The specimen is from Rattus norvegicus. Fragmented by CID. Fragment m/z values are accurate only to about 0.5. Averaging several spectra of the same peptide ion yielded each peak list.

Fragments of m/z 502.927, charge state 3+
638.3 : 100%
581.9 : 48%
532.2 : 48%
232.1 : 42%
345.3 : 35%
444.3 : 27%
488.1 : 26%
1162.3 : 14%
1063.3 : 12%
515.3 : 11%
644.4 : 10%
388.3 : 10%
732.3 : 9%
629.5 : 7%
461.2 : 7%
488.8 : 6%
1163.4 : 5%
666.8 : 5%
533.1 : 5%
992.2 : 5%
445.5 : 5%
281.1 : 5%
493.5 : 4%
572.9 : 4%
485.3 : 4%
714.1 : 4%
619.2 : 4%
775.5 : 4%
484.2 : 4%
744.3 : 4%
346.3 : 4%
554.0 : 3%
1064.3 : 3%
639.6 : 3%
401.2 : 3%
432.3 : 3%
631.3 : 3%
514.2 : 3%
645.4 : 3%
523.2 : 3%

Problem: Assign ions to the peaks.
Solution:
- 232.1: y2
- 345.3: y3
- 444.3: y4
- 515.3: y5
- 644.4: y6
- 775.5: y7
- 388.3: y7^2
- 554.0: y10^2
- 401.2: b4
- 619.2: b6
- 732.3: b7
- 432.3: b8^2
- 1063.3: b10
- 1162.3: b11
- 581.9: b11^2
- 638.3: b12^2
- 666.8: b13^2
- 514.2: b5-H2O
- 523.2: b10-H2O^2
- 572.9: b11-H2O^2
- 629.5: b12-H2O^2
- 488.1: y9^2 or b9-H2O^2
- 532.2: b5 or b10^2
- 645.4: y6 13C
- 1064.3: b10 13C
- 1163.4: b11 13C

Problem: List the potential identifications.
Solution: ATDLMSIMEAVLGR (99%)

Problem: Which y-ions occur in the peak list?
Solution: y2, y3, y4, y5, y6, y7 and y10.

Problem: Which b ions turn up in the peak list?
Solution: b4, b6, b7, b8, b10, b11, b12 and b13.